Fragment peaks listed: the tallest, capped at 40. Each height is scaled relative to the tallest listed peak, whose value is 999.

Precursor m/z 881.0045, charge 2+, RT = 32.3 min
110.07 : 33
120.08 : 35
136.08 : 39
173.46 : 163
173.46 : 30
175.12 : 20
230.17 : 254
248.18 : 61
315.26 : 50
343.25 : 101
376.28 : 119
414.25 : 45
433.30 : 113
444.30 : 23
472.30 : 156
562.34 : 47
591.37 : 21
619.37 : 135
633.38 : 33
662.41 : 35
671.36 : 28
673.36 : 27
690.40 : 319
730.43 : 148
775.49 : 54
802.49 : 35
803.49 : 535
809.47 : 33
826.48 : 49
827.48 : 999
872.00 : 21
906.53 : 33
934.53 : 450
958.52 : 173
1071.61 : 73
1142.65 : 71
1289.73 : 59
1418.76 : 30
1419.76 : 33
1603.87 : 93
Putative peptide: [TMT6plex]-LEFALMPPAEGK[TMT6plex] [0.99]
Formula: C76[13C]8H135N15[15N]2O21S | Mass error: -0.2 ppm | Explained intensity: 87% | Bonds covered: 11 of 11 | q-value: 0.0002 | Protein match: Dynein axonemal heavy chain 6 (DNAH6, Q9C0G6) | Position in protein: 1227-1238 | Neutral mass: 1759.994 Da
Fragment annotation:
110.07 : 33 [n/a]
120.08 : 35 [immonium F]
136.08 : 39 [n/a]
173.46 : 163 [n/a]
173.46 : 30 [n/a]
175.12 : 20 [n/a]
230.17 : 254 [whole tag]
248.18 : 61 [n/a]
315.26 : 50 [a1]
343.25 : 101 [b1]
376.28 : 119 [y1]
414.25 : 45 [y6++]
433.30 : 113 [y2]
444.30 : 23 [a2]
472.30 : 156 [b2]
562.34 : 47 [y3]
591.37 : 21 [a3]
619.37 : 135 [b3]
633.38 : 33 [y4]
662.41 : 35 [a4]
671.36 : 28 [n/a]
673.36 : 27 [n/a]
690.40 : 319 [b4]
730.43 : 148 [y5]
775.49 : 54 [a5]
802.49 : 35 [n/a]
803.49 : 535 [b5]
809.47 : 33 [y6-H2O]
826.48 : 49 [n/a]
827.48 : 999 [y6]
872.00 : 21 [parent-H2O++]
906.53 : 33 [a6]
934.53 : 450 [b6]
958.52 : 173 [y7]
1071.61 : 73 [y8]
1142.65 : 71 [y9]
1289.73 : 59 [n/a]
1418.76 : 30 [y11]
1419.76 : 33 [y11 M+1]
1603.87 : 93 [n/a]

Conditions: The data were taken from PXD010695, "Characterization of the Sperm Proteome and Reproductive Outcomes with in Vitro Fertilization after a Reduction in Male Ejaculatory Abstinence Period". Derived from Homo sapiens. The sample: material: sperm from semen; clinical group: normal. Enzyme: trypsin. Which instrument and fragmentation? Orbitrap Fusion and HCD.